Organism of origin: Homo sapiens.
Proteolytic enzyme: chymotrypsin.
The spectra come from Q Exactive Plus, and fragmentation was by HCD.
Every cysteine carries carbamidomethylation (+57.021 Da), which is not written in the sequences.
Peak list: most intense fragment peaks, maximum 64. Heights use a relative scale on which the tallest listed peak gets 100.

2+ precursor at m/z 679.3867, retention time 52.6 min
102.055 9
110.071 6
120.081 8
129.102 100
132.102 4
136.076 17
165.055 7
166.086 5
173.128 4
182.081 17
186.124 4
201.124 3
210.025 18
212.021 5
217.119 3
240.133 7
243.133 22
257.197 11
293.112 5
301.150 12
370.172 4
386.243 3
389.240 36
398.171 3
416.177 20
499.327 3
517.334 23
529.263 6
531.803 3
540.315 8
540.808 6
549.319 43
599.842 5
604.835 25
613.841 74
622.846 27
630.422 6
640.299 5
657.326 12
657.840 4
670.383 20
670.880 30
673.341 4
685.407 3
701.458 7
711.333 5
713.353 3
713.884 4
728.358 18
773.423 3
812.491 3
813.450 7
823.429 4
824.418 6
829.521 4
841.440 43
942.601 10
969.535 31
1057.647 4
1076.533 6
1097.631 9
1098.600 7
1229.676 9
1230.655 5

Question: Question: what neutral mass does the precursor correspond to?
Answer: Mass (neutral) 1356.759 Da, computed as (m/z − 1.00728) × 2.

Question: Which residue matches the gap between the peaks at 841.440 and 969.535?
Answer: The peaks are 128.095 apart, matching lysine (K) with residue mass 128.095.

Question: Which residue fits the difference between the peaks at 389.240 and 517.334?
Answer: Delta = 128.094; match: lysine (K) (residue mass 128.095).

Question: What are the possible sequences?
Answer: KGDDLQAIKKEL
Reliability: firm, 99%

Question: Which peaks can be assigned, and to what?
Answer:
m/z 613.841: b11++
m/z 841.440: b8
m/z 549.319: b10++
m/z 389.240: y3
m/z 969.535: b9
m/z 670.880: precursor-NH3++
m/z 604.835: b11-H2O++
m/z 517.334: y4
m/z 243.133: y2-H2O
m/z 670.383: precursor-H2O++
m/z 416.177: b4
m/z 728.358: b7
m/z 657.326: b6
m/z 301.150: b3
m/z 257.197: KK internal
m/z 942.601: y8
m/z 102.055: Imm-E
m/z 1229.676: y11
m/z 1097.631: b10
m/z 540.315: b10-H2O++
m/z 701.458: y6
m/z 813.450: a8
m/z 540.808: b10-NH3++
m/z 529.263: b5
m/z 824.418: b8-NH3
m/z 630.422: y5
m/z 640.299: b6-NH3
m/z 711.333: b7-NH3
m/z 823.429: b8-H2O
m/z 186.124: b2
m/z 829.521: y7
m/z 132.102: y1
m/z 398.171: b4-H2O
m/z 499.327: y4-H2O
m/z 812.491: y7-NH3
m/z 386.243: KKE internal

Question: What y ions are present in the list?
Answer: y1, y3, y4, y5, y6, y7, y8 and y11.

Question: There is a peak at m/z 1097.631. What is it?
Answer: At m/z 1097.631 the ion is b10, which denotes the first 10 residues (KGDDLQAIKK), charge 1+.